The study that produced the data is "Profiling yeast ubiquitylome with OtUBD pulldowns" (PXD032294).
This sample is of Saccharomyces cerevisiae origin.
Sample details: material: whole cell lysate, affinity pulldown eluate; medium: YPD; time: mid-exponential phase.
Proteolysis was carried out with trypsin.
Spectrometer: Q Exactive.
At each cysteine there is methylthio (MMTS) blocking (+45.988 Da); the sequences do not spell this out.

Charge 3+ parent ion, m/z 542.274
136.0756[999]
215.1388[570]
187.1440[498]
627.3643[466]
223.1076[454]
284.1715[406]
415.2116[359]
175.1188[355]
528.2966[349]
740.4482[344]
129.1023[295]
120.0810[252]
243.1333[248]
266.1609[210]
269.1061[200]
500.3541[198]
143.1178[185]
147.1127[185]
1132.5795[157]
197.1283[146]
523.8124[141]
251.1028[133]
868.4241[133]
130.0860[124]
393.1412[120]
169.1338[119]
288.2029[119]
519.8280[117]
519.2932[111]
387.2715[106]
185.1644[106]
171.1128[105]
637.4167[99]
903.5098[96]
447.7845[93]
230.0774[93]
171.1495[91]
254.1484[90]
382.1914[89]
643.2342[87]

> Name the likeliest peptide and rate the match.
{"IESYDNYLVIMHK": "99%"}

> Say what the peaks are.
147.1127 y(1) +K
284.1715 y(2) +H
415.2116 y(3) +M
528.2966 y(4) +I
627.3643 y(5) +V
740.4482 y(6) +L
903.5098 y(7) +Y
1132.5795 y(9) +DN
243.1333 b(2) +IE
129.1023 y(1)-18
130.0860 y(1)-17
266.1609 y(2)-18
215.1388 a(2)
223.1076 int(SY-28)
230.0774 int(DN)
251.1028 int(SY)
269.1061 int(MH)
382.1914 int(IMH)
393.1412 int(YDN)
136.0756 Y immonium

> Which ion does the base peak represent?
m/z 136.0756 is due to Y immonium, that is, the immonium ion of tyrosine.

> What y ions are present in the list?
y1, y2, y3, y4, y5, y6, y7 and y9.

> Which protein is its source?
SED5-binding protein 3 (SFB3, P38810), residues 887 to 899.

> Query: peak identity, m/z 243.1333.
The ion b(2) gives the peak at m/z 243.1333; it corresponds to the first 2 residues (IE), charge 1+.